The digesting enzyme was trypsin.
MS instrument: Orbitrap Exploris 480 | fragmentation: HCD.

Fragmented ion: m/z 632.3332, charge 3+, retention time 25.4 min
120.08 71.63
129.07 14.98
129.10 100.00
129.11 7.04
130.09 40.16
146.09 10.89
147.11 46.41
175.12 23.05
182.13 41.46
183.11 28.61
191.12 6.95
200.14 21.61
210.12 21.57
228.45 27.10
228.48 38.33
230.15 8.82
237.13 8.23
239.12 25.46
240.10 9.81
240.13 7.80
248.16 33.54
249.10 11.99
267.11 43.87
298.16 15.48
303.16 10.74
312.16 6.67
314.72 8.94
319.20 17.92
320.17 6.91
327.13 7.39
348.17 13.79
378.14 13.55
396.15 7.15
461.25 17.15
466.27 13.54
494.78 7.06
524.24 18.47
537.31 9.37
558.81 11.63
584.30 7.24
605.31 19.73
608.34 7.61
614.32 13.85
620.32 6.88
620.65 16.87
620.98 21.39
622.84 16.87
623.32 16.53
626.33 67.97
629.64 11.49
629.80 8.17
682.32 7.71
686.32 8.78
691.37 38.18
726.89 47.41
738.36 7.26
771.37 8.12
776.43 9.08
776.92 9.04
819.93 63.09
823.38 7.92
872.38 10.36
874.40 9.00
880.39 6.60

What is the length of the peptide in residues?
17 amino acid residues.

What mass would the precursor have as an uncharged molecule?
From (m/z − 1.00728) × 3 we get 1893.978 Da.

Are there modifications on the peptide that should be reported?
No.

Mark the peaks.
175.12 y1 +R, 314.72 y5(2+), 494.78 y9(2+), 558.81 y10(2+) +Q, 622.84 y11(2+) +Q, 691.37 y12(2+) +H, 726.89 y13(2+) +A, 776.43 y14(2+) +V, 819.93 y15(2+) +S, 614.32 y11-NH3(2+), 239.12 b2-H2O, 240.10 b2-NH3, 327.13 b3-NH3, 682.32 b13-NH3(2+), 626.33 p-H2O(3+), 129.11 R immonium

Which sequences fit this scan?
QQSVAHQQSGSELALRR [99%]

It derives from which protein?
Kinesin-like protein KIF20A (KIF20A, O95235), residues 660 to 676.